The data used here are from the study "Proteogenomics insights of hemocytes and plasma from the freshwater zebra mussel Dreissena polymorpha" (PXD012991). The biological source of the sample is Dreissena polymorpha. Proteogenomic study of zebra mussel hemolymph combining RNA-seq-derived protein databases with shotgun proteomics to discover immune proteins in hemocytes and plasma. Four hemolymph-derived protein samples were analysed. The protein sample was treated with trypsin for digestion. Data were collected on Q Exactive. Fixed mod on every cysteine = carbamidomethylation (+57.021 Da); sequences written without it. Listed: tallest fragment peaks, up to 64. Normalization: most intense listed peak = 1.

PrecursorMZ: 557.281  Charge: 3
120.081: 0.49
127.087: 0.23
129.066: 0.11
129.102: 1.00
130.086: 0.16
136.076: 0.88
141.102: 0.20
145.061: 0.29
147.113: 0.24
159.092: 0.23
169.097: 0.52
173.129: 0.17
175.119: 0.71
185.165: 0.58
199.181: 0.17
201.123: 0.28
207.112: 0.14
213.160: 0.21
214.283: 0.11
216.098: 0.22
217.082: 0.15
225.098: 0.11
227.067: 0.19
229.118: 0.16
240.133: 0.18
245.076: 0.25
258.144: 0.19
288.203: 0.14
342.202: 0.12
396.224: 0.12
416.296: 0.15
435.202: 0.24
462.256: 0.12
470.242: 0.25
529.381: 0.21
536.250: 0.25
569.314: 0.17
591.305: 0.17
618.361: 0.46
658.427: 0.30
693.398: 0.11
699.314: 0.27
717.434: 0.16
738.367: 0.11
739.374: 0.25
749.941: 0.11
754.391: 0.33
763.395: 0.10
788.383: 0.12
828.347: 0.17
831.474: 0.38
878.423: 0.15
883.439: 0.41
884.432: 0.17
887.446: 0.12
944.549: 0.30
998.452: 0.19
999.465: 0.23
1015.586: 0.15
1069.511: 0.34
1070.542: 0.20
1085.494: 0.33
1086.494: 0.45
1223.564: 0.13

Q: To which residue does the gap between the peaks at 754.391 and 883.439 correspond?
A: With a residue mass of 129.043, glutamate (E) matches the gap of 129.048.

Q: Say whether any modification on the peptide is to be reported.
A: No.

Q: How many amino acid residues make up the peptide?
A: 15 residues in total.

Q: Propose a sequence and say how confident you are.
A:
  VLADTTWENAVSHAR (prob. 0.99)

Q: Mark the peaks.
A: 159.092 = Imm-W; 175.119 = y1; 185.165 = a2; 213.160 = b2; 240.133 = int. AVS-H2O; 258.144 = int. AVS; 470.242 = y4; 569.314 = y5; 754.391 = y7; 883.439 = y8; 1069.511 = y9